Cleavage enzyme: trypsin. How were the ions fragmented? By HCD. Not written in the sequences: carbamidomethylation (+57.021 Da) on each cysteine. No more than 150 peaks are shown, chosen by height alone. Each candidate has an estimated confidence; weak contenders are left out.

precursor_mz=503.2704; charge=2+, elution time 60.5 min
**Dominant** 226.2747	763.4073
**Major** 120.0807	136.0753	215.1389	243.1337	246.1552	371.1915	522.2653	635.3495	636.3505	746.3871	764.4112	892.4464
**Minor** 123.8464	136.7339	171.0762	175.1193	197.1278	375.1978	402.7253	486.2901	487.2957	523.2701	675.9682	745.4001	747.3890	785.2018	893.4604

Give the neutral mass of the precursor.
Multiplying (m/z − 1.00728) by 2 gives a neutral mass of 1004.526 Da.

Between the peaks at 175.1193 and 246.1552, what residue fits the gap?
Gap 71.0359: alanine (A), residue mass 71.0371.

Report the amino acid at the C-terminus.
Arginine, symbol R.

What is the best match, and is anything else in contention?
- IEQLFEAR, probability 99%

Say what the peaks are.
175.1193: y1+, 246.1552: y2+, 375.1978: y3+, 522.2653: y4+, 635.3495: y5+, 763.4073: y6+, 892.4464: y7+, 243.1337: b2+, 371.1915: b3+, 745.4001: y6-H2O+, 746.3871: y6-NH3+, 215.1389: a2+, 120.0807: imm F, 523.2701: y4+ 13C, 636.3505: y5+ 13C, 747.3890: y6-NH3+ 13C, 764.4112: y6+ 13C

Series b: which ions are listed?
b2 and b3.

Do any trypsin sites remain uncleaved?
There are none.